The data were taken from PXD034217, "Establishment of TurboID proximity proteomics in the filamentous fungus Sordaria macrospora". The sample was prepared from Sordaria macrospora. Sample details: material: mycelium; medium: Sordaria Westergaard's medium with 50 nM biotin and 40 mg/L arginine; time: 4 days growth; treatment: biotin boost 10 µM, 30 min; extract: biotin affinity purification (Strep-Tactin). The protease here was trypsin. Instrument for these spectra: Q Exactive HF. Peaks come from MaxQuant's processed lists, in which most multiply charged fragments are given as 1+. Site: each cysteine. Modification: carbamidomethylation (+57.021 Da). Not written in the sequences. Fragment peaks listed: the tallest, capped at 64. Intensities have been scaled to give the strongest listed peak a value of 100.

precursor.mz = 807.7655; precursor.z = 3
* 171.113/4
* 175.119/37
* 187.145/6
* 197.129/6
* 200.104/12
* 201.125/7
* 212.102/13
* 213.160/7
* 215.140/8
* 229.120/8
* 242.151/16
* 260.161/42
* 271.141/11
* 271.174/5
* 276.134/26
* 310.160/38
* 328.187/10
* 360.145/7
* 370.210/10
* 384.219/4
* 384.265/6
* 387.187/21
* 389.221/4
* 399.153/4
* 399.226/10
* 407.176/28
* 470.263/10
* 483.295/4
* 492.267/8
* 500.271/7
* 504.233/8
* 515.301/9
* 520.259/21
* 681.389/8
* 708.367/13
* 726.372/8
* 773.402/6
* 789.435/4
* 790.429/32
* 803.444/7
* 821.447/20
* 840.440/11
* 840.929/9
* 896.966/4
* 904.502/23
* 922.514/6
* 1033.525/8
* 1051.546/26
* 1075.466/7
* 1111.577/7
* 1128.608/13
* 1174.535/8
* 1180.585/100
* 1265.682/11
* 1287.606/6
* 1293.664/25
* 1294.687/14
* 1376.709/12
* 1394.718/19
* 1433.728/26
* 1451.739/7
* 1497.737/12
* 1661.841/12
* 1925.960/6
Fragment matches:
y2 +IQ	260.16
y11	1128.61
b2 +IQ	242.15
b4 +VE	470.26
b6 +HT	708.37
b7 +I	821.45
b8 +T	922.51
b9 +E	1051.55
b10 +E	1180.59
b11 +I	1293.66
b12 +T	1394.72
b13 +G	1451.74
b13++	726.37
b15++ +ID	840.44
b16++ +I	896.97
y3-H2O	370.21
y11-NH3	1111.58
b7-H2O	803.44
b8-H2O	904.50
b9-H2O	1033.53
b12-H2O	1376.71
b13-H2O	1433.73
b15-H2O	1661.84
a11	1265.68
int GI	171.11
int TI-CO	187.15
int TI-H2O	197.13
int AQ	200.10
int VE-CO	201.13
int IV	213.16
int TI	215.14
int VE	229.12
int AAQ	271.14
int DIV	328.19
int TGID	387.19
int GIDI	399.23
Ranking:
1. IQVEHTITEEITGIDIVAAQIQ (99%)
Modifications: none
Mass error: -2.1 ppm
Share of listed intensity explained: 61%
Bond coverage: 13 of 21
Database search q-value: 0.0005
Protein's organism: Sordaria macrospora
Termini: one end was not made by the enzyme
Residues whose order the peaks leave open: I1-Q2, V3-E4, H5-T6, I14-D15, V17-Q20, I21-Q22